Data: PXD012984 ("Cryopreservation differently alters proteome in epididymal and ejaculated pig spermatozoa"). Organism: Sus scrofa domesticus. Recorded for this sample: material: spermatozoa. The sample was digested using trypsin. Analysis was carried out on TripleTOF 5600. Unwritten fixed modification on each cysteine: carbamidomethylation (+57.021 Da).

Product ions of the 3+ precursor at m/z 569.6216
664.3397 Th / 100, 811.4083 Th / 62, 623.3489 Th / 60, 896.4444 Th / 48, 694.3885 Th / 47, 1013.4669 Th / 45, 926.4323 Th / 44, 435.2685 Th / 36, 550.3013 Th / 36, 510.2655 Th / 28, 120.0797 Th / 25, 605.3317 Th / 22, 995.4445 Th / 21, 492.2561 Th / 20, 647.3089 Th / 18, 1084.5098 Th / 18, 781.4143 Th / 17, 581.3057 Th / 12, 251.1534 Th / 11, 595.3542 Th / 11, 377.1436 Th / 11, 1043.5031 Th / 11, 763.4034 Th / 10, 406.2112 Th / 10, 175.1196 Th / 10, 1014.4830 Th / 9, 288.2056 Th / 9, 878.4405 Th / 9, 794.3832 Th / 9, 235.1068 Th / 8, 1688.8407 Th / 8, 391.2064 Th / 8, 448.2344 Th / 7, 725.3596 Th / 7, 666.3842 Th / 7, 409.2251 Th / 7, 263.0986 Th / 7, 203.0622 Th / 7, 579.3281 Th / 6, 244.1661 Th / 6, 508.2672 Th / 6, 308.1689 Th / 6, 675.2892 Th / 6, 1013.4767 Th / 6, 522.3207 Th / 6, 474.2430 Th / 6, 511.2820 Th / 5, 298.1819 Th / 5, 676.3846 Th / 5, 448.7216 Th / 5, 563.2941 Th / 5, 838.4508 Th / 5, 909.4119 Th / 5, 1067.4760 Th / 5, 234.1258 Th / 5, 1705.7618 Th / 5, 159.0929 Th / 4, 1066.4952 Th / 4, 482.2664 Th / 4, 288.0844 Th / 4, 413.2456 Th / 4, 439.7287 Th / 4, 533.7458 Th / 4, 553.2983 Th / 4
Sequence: LHGTTLASDFNDFIR, confident
Modified residues: none
Elemental formula: C76H115N21O24
Share of listed intensity explained: 83%
Protein match: Outer dense fiber protein 2 (ODF2, A0A8D2CG90)
Location: 30-44
Neutral mass: 1705.843 Da
Order not shown by the fragments: L1-H2
What each peak is: y5 664.34 | y6 811.41 | b6 623.35 | b9 896.44 | b7 694.39 | y8 1013.47 | y7 926.43 | y3 435.27 | y4 550.30 | b5 510.27 | F immonium 120.08 | b6-H2O 605.33 | y8-H2O 995.44 | b5-H2O 492.26 | y5-NH3 647.31 | y9 1084.51 | b8 781.41 | b2 251.15 | a6 595.35 | internal DFN 377.14 | b10 1043.50 | b8-H2O 763.40 | y6(2+) 406.21 | y1 175.12 | y2 288.21 | b9-H2O 878.44 | y6-NH3 794.38 | b8(2+) 391.21 | b4 409.23 | b3 308.17 | b7-H2O 676.38 | b9(2+) 448.72 | y7-NH3 909.41 | y9-NH3 1067.48 | y9-H2O 1066.50 | b9-H2O(2+) 439.73 | y9-H2O(2+) 533.75